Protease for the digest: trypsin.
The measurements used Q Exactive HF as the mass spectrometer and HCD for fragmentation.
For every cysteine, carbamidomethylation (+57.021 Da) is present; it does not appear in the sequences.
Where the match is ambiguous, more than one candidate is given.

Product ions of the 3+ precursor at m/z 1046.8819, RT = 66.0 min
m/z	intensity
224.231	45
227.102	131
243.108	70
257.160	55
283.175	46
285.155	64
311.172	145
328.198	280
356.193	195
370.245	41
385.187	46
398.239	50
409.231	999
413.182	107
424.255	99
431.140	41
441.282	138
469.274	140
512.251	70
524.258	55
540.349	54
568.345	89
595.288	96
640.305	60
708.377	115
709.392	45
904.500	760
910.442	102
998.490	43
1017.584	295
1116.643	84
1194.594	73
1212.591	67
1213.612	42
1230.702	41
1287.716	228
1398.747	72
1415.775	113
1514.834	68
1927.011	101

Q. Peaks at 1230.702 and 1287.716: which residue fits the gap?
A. The step is 57.014; glycine (G) has residue mass 57.021 and matches it.

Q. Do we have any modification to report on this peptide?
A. None.

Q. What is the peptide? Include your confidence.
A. AGGGLLVDDAELTPEWVQGNVLPVLADPHR 0.99

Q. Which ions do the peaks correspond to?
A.
227.102,int PE
243.108,b(4)
285.155,int VQG
328.198,a(5)
356.193,b(5)
409.231,y(3)
413.182,int PEW
424.255,int NVLP
431.140,int DDAE
441.282,a(6)
469.274,b(6)
512.251,int PEWV
524.258,y(4)
540.349,a(7)
568.345,b(7)
595.288,y(5)
640.305,int PEWVQ
708.377,y(6)
904.500,y(8)
1017.584,y(9)
1116.643,y(10)
1194.594,b(13)-H2O
1230.702,y(11)
1287.716,y(12)
1398.747,y(13)-NH3
1415.775,y(13)
1514.834,y(14)
1927.011,y(17)

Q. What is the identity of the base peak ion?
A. mz=409.231; ion=y(3); description=the last 3 residues (PHR), charge 1+